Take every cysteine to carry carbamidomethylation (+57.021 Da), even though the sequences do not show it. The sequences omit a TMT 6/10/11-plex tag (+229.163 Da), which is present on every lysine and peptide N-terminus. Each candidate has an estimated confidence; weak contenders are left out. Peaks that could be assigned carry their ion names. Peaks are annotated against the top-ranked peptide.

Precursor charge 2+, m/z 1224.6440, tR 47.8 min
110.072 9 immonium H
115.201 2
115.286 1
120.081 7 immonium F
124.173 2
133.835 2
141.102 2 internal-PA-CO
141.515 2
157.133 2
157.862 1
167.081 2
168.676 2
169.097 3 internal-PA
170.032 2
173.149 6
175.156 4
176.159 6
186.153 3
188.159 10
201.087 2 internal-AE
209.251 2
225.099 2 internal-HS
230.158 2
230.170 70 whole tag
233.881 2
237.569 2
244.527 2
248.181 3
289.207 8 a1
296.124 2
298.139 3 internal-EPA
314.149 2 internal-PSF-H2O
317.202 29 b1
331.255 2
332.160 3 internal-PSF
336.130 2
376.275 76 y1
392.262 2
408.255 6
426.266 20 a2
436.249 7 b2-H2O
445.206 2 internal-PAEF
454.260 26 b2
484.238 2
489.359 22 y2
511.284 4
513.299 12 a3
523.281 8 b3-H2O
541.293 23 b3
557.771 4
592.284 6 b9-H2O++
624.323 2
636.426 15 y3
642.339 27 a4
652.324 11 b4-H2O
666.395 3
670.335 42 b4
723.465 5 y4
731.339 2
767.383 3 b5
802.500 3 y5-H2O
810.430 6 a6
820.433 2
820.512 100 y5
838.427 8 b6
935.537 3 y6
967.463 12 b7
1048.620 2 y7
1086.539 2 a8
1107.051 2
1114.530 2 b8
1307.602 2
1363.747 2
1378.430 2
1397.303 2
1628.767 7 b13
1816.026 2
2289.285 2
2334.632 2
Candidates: {"SHSEPAEFSAQLDPSFIK": "confident"}
Elemental formula: C105[13C]8H172N24[15N]2O34; Mass error: -0.2 ppm; Bond coverage: 15 of 17; From protein: 3-mercaptopyruvate sulfurtransferase (Mpst, Q99J99); Neutral mass: 2447.273 Da; Order not fixed by the main ion series: S9-Q11

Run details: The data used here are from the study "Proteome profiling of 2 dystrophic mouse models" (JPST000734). Organism: Mus musculus. Recorded for this sample: strain: C57BL/6 background; material: tibialis anterior muscle; health: mixed: healthy and Duchenne muscular dystrophy models; multiplexed genotypes: wild type, mdx, mdx52 (3 mice each); fraction: IEF fraction 56. Digestion enzyme: trypsin. Instrument = Q Exactive; fragmentation = HCD.